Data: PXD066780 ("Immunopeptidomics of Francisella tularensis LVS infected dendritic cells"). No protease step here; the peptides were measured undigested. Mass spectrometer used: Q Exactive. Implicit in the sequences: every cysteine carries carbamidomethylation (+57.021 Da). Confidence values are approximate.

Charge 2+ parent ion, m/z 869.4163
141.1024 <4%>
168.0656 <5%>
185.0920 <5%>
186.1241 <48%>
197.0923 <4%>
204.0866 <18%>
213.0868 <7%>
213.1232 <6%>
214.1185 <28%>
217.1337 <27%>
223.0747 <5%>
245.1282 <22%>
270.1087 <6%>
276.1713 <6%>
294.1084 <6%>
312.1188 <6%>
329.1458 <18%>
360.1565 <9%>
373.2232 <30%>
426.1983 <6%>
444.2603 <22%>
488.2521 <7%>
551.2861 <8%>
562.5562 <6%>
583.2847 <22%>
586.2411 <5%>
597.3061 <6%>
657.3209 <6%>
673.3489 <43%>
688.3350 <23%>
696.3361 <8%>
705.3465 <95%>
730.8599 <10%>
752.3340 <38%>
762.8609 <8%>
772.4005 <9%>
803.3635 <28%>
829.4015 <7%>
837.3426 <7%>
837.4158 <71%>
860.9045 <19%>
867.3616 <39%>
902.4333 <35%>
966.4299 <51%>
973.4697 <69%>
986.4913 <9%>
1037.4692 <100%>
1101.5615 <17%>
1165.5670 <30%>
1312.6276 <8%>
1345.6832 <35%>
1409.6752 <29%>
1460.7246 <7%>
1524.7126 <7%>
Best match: NVDPFKAVDTNRASM(ox)G (99%)
Mass error: +1.6 ppm
Explained intensity: 92%
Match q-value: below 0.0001
Protein match: Plexin domain-containing protein 2 (Plxdc2, Q9DC11)
Protein positions: 68-83
Measured neutral mass: 1736.818 Da
Order not fixed by the main ion series: N1-V2, T10-S14, M15-G16
Identified fragments: y(2) (223.07), y(7) (752.33), y(8) (867.36), y(9) (966.43), y(10) (1037.47), y(11) (1165.57), y(11)++ (583.28), y(12) (1312.63), y(13) (1409.68), y(13)++ (705.35), y(14) (1524.71), y(14)++ (762.86), b(2) (214.12), b(3) (329.15), b(4) (426.20), b(7) (772.40), b(9) (986.49), y(7)-CH4SO (688.34), y(8)-CH4SO (803.36), y(9)-CH4SO (902.43), y(10)-CH4SO (973.47), y(11)-CH4SO (1101.56), y(11)-CH4SO++ (551.29), y(13)-CH4SO (1345.68), y(13)-CH4SO++ (673.35), y(13)-H2O++ (696.34), y(14)-CH4SO++ (730.86), b(2)-NH3 (197.09), b(3)-NH3 (312.12), a(2) (186.12), p-CH4SO++ (837.42), p-NH3++ (860.90), int. DP-CO (185.09), int. DP (213.09), int. PF-CO (217.13), int. PF (245.13), int. FK (276.17), int. DPF (360.16), int. PFK (373.22), int. PFKA (444.26), int. DPFK (488.25)